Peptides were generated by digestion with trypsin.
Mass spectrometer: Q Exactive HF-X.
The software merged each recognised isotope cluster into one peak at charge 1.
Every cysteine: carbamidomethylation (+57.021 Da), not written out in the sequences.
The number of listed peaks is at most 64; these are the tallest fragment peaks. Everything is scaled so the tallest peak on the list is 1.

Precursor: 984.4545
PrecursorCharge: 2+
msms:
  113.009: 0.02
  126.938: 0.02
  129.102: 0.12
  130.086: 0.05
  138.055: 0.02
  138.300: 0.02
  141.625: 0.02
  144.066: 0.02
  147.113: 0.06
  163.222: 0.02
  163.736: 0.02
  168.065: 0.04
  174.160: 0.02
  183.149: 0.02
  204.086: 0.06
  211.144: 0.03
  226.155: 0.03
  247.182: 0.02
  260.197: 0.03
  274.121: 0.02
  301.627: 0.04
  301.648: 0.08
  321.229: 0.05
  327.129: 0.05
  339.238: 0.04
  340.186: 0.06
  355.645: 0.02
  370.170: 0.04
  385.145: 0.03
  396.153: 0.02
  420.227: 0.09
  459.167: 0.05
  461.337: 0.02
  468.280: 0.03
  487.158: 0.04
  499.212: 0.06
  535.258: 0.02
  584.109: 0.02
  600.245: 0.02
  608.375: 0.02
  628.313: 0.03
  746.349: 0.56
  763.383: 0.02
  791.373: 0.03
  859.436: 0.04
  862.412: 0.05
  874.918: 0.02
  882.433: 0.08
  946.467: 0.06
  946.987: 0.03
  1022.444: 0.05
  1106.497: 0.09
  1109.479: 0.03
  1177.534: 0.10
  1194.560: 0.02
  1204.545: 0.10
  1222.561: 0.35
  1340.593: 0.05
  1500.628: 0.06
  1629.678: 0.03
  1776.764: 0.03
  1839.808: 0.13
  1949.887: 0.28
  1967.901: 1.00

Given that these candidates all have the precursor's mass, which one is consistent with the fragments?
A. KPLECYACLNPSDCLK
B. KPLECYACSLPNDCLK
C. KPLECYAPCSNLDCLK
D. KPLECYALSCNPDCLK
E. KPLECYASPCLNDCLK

Candidate B.

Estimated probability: 99%
Fragment ions: 129.102 (y1-H2O); 130.086 (y1-NH3); 147.113 (y1); 183.149 (PL-CO internal); 211.144 (PL internal); 226.155 (b2); 260.197 (y2); 274.121 (CL internal); 321.229 (b3-H2O); 327.129 (PND internal); 339.238 (b3); 340.186 (PLE internal); 420.227 (y3); 468.280 (b4); 487.158 (PNDC internal); 535.258 (y4); 600.245 (PNDCL internal); 628.313 (b5); 746.349 (y6); 763.383 (a6); 791.373 (b6); 859.436 (y7); 862.412 (b7); 946.467 (y8); 1022.444 (b8); 1106.497 (y9); 1109.479 (b9); 1177.534 (y10); 1194.560 (a10); 1204.545 (b10-H2O); 1222.561 (b10); 1340.593 (y11); 1500.628 (y12); 1629.678 (y13); 1839.808 (y15); 1967.901 (precursor)